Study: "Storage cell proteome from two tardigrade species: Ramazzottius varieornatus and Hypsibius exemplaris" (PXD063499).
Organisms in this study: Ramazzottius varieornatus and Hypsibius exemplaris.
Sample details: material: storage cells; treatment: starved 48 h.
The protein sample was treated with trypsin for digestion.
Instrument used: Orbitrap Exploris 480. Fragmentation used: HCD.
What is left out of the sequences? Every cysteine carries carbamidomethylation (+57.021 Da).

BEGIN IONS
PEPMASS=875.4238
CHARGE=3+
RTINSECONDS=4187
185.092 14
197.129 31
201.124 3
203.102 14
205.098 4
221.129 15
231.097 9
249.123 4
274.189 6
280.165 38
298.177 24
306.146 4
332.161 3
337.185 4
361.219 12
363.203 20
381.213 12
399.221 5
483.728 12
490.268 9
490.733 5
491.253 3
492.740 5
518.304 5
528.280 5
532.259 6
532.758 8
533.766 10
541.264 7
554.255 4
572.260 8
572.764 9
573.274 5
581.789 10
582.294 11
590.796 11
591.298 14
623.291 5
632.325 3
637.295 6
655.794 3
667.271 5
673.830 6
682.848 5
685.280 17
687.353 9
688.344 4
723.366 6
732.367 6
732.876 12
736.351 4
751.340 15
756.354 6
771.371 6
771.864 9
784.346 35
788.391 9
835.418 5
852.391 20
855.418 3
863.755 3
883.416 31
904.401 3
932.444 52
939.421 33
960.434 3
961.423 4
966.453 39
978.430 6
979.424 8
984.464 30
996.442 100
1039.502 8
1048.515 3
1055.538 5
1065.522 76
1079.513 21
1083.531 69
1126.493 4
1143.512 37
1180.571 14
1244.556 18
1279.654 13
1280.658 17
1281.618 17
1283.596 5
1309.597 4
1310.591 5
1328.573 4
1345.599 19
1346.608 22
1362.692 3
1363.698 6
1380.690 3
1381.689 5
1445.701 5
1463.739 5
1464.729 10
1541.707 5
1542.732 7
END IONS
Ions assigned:
274.189,y2
361.219,y3
490.268,y4
637.295,y5
751.340,y6
852.391,y7
939.421,y8
996.442,y9
1143.512,y10
572.260,y10 2+
1244.556,y11
1345.599,y12
1541.707,y14
771.371,y14 2+
231.097,b2
685.280,b6
784.346,b7
883.416,b8
984.464,b9
492.740,b9 2+
1083.531,b10
1180.571,b11
590.796,b11 2+
1279.654,b12
1380.690,b13
788.391,y7-CH4SO
932.444,y9-CH4SO
978.430,y9-H2O
979.424,y9-NH3
1079.513,y10-CH4SO
1126.493,y10-NH3
1328.573,y12-NH3
667.271,b6-H2O
966.453,b9-H2O
483.728,b9-H2O 2+
1065.522,b10-H2O
581.789,b11-H2O 2+
1362.692,b13-H2O
1463.739,b14-H2O
732.367,b14-H2O 2+
203.102,a2
756.354,a7
855.418,a8
1055.538,a10
197.129,internal-VP
201.124,internal-VT
205.098,internal-FG
221.129,internal-TF-CO
249.123,internal-TF
280.165,internal-TVP-H2O
298.177,internal-TVP
306.146,internal-TFG
399.221,internal-PVTT
572.764,y10 2+ 13C
582.294,b11-H2O 2+ 13C
591.298,b11 2+ 13C
1280.658,b12 13C
1346.608,y12 13C
1381.689,b13 13C
Candidate peptides: {"TESETHVVTVPVTTFGSTNM(ox)ESVR": "99%"}
Modifications: oxidation on M20
Molecular formula: C110H178N30O42S
Intensity explained: 79%
Cleavages seen: 18 of 23
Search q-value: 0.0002
Source protein: Cytosolic-abundant heat soluble protein 3 (CAHS3, J7M3T1)
Position in protein: 77-100
Measured neutral mass: 2623.250 Da
Order not fixed by the main ion series: T1-E2, S3-H6, V23-R24